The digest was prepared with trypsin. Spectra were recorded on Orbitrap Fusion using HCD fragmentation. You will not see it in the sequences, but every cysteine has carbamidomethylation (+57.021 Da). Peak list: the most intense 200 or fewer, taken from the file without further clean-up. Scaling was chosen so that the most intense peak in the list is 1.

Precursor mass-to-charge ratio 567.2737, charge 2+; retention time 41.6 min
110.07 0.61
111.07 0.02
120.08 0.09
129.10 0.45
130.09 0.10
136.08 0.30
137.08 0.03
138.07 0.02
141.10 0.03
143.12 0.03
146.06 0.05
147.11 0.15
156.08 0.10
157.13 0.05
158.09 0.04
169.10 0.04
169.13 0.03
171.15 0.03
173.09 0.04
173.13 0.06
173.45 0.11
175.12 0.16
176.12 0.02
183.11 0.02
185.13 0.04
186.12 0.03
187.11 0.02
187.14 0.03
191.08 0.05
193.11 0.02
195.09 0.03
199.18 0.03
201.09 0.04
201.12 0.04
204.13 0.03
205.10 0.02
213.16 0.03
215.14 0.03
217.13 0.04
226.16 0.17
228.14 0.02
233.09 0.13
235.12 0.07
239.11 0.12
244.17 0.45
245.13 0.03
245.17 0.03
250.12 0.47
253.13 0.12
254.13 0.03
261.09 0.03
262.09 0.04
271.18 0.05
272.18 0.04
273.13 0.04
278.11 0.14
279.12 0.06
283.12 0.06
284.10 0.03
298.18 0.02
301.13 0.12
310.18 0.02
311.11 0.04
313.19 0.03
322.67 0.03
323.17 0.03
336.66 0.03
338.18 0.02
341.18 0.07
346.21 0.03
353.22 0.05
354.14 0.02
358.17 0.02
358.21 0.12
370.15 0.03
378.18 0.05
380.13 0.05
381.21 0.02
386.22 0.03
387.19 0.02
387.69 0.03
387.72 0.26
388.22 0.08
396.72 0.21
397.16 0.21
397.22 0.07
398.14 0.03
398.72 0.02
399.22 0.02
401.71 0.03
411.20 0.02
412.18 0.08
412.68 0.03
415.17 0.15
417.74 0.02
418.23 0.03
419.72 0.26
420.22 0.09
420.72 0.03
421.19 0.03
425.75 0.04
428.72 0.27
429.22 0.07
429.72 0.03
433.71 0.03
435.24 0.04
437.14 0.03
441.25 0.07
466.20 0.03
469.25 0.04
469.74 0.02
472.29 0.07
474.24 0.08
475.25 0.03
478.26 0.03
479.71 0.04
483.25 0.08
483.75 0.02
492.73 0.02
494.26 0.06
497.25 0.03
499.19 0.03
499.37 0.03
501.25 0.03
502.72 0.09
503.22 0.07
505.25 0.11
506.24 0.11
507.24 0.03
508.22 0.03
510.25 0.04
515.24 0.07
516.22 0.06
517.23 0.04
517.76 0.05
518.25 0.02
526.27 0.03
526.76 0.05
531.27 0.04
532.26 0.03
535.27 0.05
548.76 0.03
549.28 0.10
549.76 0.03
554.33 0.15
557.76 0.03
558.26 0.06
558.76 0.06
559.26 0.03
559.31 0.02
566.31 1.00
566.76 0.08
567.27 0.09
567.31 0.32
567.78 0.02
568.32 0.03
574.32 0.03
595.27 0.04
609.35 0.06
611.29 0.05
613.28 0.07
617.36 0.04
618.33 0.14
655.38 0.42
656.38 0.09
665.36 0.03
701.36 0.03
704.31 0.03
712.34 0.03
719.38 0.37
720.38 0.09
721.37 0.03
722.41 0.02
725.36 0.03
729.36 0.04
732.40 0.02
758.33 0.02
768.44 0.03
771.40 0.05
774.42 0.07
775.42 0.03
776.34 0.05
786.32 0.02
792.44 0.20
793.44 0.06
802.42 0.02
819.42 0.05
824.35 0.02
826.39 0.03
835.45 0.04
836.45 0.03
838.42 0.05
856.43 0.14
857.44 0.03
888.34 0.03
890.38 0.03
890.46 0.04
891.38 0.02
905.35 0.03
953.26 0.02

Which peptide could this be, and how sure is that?
NYHTLM[+15.9949]NPK (0.99)

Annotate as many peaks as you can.
110.07 H immonium
111.07 H immonium M+1
129.10 y_1-H2O
130.09 y_1-NH3
136.08 Y immonium
137.08 Y immonium M+1
147.11 y_1
187.14 internal TL-CO
215.14 internal TL
226.16 y_2-H2O
239.11 internal HT
244.17 y_2
245.17 y_2 M+1
250.12 a_2
261.09 b_2-NH3
262.09 internal M[+15.9949]N
273.13 internal YH-CO
278.11 b_2
279.12 b_2 M+1
301.13 internal YH
341.18 y_3-NH3
358.21 y_3
396.72 y_7-CH4SO++
397.16 b_3-H2O
397.22 y_7-CH4SO++ M+1
398.14 b_3-NH3
415.17 b_3
419.72 y_7-H2O++
420.22 y_7-H2O++ M+1
420.72 y_7-H2O++ M+2
428.72 y_7++
429.22 y_7++ M+1
429.72 y_7++ M+2
441.25 y_4-CH4SO
478.26 y_8-CH4SO++
499.19 b_4-NH3
501.25 y_8-H2O++
505.25 y_4
510.25 y_8++
516.22 b_4
535.27 precursor-CH4SO++
554.33 y_5-CH4SO
611.29 b_5-H2O
618.33 y_5
655.38 y_6-CH4SO
656.38 y_6-CH4SO M+1
701.36 y_6-H2O
712.34 b_6-CH4SO
719.38 y_6
720.38 y_6 M+1
758.33 b_6-H2O
776.34 b_6
792.44 y_7-CH4SO
793.44 y_7-CH4SO M+1
826.39 b_7-CH4SO
838.42 y_7-H2O
856.43 y_7
857.44 y_7 M+1
890.38 b_7
891.38 b_7 M+1

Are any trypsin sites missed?
No.